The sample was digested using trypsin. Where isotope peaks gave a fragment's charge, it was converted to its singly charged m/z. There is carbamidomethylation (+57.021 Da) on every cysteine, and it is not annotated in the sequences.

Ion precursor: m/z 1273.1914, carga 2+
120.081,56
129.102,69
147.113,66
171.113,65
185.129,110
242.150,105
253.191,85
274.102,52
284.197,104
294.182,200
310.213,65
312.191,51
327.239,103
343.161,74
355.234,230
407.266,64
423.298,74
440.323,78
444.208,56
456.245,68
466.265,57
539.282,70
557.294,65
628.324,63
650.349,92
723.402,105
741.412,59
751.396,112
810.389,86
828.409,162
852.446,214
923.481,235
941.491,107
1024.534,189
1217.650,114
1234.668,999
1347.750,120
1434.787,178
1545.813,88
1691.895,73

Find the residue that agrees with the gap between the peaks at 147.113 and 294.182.
The gap is 147.069, which matches phenylalanine (F), residue mass 147.068.

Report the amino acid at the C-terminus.
It is lysine (K).

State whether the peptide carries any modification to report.
None.

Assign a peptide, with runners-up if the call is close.
LALGLGDTLEQSLPLTATTNEIFK (0.99)

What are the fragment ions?
- y1, 147.113
- y2, 294.182
- y3, 407.266
- y5, 650.349
- y6, 751.396
- y7, 852.446
- y8, 923.481
- y9, 1024.534
- y11, 1234.668
- y12, 1347.750
- y13, 1434.787
- y15, 1691.895
- b2, 185.129
- b4, 355.234
- b8, 741.412
- y1-H2O, 129.102
- y11-NH3, 1217.650
- y14-NH3, 1545.813
- b8-H2O, 723.402
- a4, 327.239
- int LG, 171.113
- int ALG, 242.150
- int GDT, 274.102
- int LGL, 284.197
- int PLT, 312.191
- int GLGD, 343.161
- imm(F), 120.081

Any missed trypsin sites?
Missed cleavages: none.

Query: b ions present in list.
b2, b4 and b8.

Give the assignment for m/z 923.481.
That peak, m/z 923.481, is y8: the last 8 residues (ATTNEIFK), charge 1+.

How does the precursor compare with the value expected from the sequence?
Using the theoretical m/z of 1273.1916, one obtains an error of -0.2 ppm.